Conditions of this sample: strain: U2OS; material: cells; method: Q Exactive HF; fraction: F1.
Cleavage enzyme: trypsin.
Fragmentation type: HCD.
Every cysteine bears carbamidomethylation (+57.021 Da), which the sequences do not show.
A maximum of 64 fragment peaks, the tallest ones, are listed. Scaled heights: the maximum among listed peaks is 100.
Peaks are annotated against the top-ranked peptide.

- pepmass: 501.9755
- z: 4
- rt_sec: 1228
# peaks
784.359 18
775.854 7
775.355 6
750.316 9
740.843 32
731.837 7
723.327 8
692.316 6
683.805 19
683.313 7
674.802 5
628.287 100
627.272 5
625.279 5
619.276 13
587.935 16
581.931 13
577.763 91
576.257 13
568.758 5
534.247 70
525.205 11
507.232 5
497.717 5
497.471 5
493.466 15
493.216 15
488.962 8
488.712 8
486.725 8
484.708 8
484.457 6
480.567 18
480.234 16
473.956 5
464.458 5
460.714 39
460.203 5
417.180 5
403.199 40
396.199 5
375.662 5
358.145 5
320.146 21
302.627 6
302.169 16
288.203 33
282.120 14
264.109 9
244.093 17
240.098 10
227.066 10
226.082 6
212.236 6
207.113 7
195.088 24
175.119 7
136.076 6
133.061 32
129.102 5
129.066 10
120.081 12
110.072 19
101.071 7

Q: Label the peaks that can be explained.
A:
175.119 y1 +R
302.169 y5^2
403.199 y7^2 +SD
460.714 y8^2 +D
534.247 y9^2 +F
577.763 y10^2 +S
628.287 y11^2 +T
692.316 y12^2 +Q
740.843 y13^2 +P
784.359 y14^2 +S
587.935 y16^3 +GH
244.093 b2 +DQ
525.205 b5 +GHS
750.316 b7 +PQ
375.662 b7^2
568.758 y10-18^2
619.276 y11-18^2
683.313 y12-18^2
683.805 y12-17^2
731.837 y13-18^2
775.355 y14-18^2
226.082 b2-18
227.066 b2-17
302.627 b6-18^2
417.180 b8-18^2
497.471 parent-18^4
497.717 parent-17^4
195.088 internal GH
264.109 internal GHS-18
282.120 internal GHS
101.071 Q immonium
110.072 H immonium
120.081 F immonium
775.854 y14-18^2 isotope

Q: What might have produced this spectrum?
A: DQGHSPQTSFDSDRGSQR
ID confidence: very strong
Next best: none found

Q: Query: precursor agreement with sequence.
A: The mass error is +2.4 ppm, as the calculated m/z is 501.9743.

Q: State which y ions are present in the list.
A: y1, y5, y7, y8, y9, y10, y11, y12, y13, y14 and y16.

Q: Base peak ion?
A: The m/z 628.287 peak is y11^2, meaning the last 11 residues (TSFDSDRGSQR), charge 2+.

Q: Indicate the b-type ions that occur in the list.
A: b2, b5 and b7.